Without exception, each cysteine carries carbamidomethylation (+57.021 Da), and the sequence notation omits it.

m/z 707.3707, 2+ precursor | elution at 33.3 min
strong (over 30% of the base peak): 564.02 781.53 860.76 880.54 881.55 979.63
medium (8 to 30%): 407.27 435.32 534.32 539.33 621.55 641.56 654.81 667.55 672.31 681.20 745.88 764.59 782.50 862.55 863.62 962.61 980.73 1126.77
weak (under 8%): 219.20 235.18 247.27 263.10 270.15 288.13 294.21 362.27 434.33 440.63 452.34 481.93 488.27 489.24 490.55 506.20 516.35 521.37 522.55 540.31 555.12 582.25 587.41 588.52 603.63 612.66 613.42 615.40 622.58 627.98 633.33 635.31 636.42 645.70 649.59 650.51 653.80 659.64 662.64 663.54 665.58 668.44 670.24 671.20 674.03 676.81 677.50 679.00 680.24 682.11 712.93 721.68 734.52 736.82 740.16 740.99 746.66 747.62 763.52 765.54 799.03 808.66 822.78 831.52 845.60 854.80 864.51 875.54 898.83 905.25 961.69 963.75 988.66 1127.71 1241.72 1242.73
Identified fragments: 294.21 (y2) | 452.34 (y4) | 539.33 (y5) | 667.55 (y6) | 781.53 (y7) | 880.54 (y8) | 979.63 (y9) | 1126.77 (y10) | 564.02 (y10²⁺) | 1241.72 (y11) | 621.55 (y11²⁺) | 672.31 (y12²⁺) | 288.13 (b3) | 435.32 (b4) | 534.32 (b5) | 633.33 (b6) | 875.54 (b8) | 962.61 (b9) | 434.33 (y4-H2O) | 521.37 (y5-H2O) | 763.52 (y7-H2O) | 764.59 (y7-NH3) | 862.55 (y8-H2O) | 863.62 (y8-NH3) | 961.69 (y9-H2O) | 270.15 (b3-H2O) | 516.35 (b5-H2O) | 615.40 (b6-H2O) | 407.27 (a4) | 540.31 (y5 M+1) | 668.44 (y6 M+1) | 765.54 (y7-NH3 M+1) | 782.50 (y7 M+1) | 864.51 (y8-NH3 M+1) | 881.55 (y8 M+1) | 963.75 (b9 M+1) | 980.73 (y9 M+1) | 1127.71 (y10 M+1) | 1242.73 (y11 M+1)
Best candidate: ATDFVVNKSGTFK
Certainty: 0.99
Modifications: none; Formula: C64H100N16O20; Monoisotopic mass: 1412.7300 Da; Mass error: -2.2 ppm; Order not shown by the fragments: G10-T11, F12-K13

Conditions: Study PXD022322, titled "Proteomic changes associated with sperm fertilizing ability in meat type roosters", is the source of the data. In terms of species, the sample is from Gallus gallus. The sample: material: spermatozoa. Protease used: trypsin. Note that the instrument was LTQ Orbitrap Velos. MS2 resolution: low (0.5 m/z tolerance).